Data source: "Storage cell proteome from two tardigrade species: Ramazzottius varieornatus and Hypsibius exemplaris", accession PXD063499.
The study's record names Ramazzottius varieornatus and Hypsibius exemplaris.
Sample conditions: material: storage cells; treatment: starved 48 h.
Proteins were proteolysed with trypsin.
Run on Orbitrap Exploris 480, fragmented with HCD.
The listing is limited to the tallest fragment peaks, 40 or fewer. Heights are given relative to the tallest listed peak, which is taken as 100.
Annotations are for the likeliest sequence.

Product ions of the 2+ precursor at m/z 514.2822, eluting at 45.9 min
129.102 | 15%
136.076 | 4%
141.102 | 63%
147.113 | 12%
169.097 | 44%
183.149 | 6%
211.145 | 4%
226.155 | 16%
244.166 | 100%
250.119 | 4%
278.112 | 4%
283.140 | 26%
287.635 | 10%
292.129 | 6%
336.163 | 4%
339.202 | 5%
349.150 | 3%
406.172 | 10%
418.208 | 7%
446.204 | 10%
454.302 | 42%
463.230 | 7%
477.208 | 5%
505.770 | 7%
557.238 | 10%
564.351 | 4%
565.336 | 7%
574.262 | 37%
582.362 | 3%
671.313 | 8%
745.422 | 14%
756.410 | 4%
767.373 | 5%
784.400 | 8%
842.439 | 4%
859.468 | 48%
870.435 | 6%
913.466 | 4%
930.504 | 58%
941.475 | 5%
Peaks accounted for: 129.102 y1-H2O+; 136.076 imm. Y; 141.102 a2+; 147.113 y1+; 169.097 b2+; 183.149 int(PL-CO); 211.145 int(PL); 226.155 y2-H2O+; 244.166 y2+; 250.119 int(NY-CO); 278.112 int(NY); 283.140 b3+; 292.129 int(YQ); 339.202 int(QPL); 349.150 int(ANY); 406.172 int(NYQ); 418.208 a4+; 446.204 b4+; 454.302 y4+; 477.208 int(ANYQ); 505.770 parent-NH3++; 557.238 b5-NH3+; 565.336 y5-NH3+; 574.262 b5+; 582.362 y5+; 671.313 b6+; 745.422 y6+; 767.373 b7-NH3+; 784.400 b7+; 842.439 y7-NH3+; 859.468 y7+; 930.504 y8+
Top hit: PANYQPLPK
Reliability: 0.99
Modifications: none; Elemental formula: C48H74N12O13; Mass error: +0.0 ppm; Backbone bonds with an ion: 8 of 8; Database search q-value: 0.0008; Organism: Ramazzottius varieornatus; Observed mass: 1026.550 Da; Residues whose order the peaks leave open: none